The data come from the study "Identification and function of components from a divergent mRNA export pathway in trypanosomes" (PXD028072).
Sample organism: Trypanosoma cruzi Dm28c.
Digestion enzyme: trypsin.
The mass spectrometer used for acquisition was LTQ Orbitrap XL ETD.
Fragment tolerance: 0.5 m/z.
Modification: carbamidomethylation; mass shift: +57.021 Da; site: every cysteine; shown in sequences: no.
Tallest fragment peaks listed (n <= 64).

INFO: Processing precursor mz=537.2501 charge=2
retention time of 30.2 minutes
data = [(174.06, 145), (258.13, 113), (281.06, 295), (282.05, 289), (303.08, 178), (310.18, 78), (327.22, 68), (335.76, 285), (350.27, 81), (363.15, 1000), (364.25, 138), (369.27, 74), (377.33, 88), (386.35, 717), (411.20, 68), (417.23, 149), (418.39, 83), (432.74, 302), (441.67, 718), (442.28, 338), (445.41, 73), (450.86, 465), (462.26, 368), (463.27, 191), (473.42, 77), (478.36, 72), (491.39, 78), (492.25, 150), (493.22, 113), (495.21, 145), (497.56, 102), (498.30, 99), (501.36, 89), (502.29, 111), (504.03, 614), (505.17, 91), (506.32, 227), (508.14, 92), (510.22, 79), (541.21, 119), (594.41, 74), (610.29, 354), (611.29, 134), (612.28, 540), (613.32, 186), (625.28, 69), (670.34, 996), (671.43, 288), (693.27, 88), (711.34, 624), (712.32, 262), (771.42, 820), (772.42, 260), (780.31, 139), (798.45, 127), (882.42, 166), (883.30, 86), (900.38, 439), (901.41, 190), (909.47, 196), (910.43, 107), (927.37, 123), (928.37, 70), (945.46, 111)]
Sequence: [Acetyl]-METHAVSEK [high]
Modifications: acetylation on the N-terminus
Chemical formula: C44H72N12O17S
Calculated monoisotopic mass: 1072.4859 Da
Share of listed intensity explained: 62%
Bonds covered: 8 of 8
Source protein: Large ribosomal subunit protein uL5 (C3747_124g69, A0A2V2V804)
Organism: Trypanosoma cruzi
Observed mass: 1072.486 Da
Explained peaks: 363.15 -> y3, 670.34 -> y6, 771.42 -> y7, 386.35 -> y7^2+, 711.34 -> b6, 612.28 -> b5, 450.86 -> y8^2+, 900.38 -> y8, 462.26 -> y4, 671.43 -> y6 isotope, 335.76 -> y6^2+, 712.32 -> b6 isotope, 772.42 -> y7 isotope, 909.47 -> b8-H2O, 901.41 -> y8 isotope, 613.32 -> b5 isotope, 303.08 -> b2, 882.42 -> y8-H2O, 174.06 -> b1, 780.31 -> b7-H2O, 364.25 -> y3 isotope, 798.45 -> b7, 927.37 -> b8, 541.21 -> b4, 258.13 -> y2-H2O or y5-H2O^2+, 910.43 -> b8-H2O isotope, 693.27 -> b6-H2O, 883.30 -> y8-H2O isotope, 928.37 -> b8 isotope